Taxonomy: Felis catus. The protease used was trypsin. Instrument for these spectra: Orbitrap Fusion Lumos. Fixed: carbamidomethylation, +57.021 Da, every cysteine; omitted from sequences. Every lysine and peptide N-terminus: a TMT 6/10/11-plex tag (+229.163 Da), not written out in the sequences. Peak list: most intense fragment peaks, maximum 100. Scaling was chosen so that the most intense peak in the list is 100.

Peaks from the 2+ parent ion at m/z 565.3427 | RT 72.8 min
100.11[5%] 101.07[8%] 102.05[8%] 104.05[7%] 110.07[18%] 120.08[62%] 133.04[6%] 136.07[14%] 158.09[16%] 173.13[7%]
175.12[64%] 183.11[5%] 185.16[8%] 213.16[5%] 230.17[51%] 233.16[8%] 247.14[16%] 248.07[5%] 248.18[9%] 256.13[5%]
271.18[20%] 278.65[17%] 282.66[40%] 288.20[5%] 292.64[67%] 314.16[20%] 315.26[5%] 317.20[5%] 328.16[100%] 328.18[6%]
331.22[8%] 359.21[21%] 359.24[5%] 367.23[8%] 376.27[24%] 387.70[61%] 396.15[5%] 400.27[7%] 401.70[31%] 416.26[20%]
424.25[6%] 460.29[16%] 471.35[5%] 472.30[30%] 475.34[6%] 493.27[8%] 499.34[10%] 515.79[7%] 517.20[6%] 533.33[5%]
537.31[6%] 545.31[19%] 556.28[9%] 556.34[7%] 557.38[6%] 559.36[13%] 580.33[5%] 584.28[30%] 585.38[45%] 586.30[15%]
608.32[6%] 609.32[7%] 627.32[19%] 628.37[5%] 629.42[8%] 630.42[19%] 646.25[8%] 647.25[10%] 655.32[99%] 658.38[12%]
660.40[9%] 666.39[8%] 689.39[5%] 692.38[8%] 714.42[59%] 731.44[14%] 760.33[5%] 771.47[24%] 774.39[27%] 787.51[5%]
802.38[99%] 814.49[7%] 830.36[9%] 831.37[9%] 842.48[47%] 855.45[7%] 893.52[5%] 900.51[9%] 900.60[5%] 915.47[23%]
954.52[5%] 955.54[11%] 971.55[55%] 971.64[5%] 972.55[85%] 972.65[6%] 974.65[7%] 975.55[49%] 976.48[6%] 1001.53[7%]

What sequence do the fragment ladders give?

Precursor: m/z 565.3427; charge: 2+; neutral mass: 1128.671 Da.

y ions in order from the C-terminus, measured from water plus a proton (19.018):
y1 175.12: +156.10 = R
y2 288.20: +113.08 = L/I
y3 416.26: +128.06 = Q
y4 545.31: +129.05 = E
y5 658.38: +113.07 = L/I
y6 771.47: +113.09 = L/I
Mass difference, last y ion to MH+: 358.21 = E with the terminal +229.16

Start at 1.007 (a proton) and follow the b series from the N-terminus:
b1 359.21: +358.20 = E with the terminal +229.16
b2 472.30: +113.09 = L/I
b3 585.38: +113.08 = L/I
b4 714.42: +129.04 = E
b5 842.48: +128.06 = Q
Step from the last b ion to MH+ less water: 269.19 = maybe L/I + R; order not shown

The spectrum matches ELIEQLR, whose calculated mass is 1128.671 Da. These steps cannot tell L from I.

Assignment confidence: very high
Marked peaks:
m/z 101.07: Q immonium
m/z 102.05: E immonium
m/z 158.09: y1-17
m/z 175.12: y1
m/z 230.17: intact tag
m/z 271.18: y2-17
m/z 288.20: y2
m/z 331.22: a1
m/z 359.21: b1
m/z 416.26: y3
m/z 472.30: b2
m/z 545.31: y4
m/z 556.34: parent-18^2
m/z 557.38: a3
m/z 585.38: b3
m/z 658.38: y5
m/z 714.42: b4
m/z 771.47: y6
m/z 814.49: a5
m/z 842.48: b5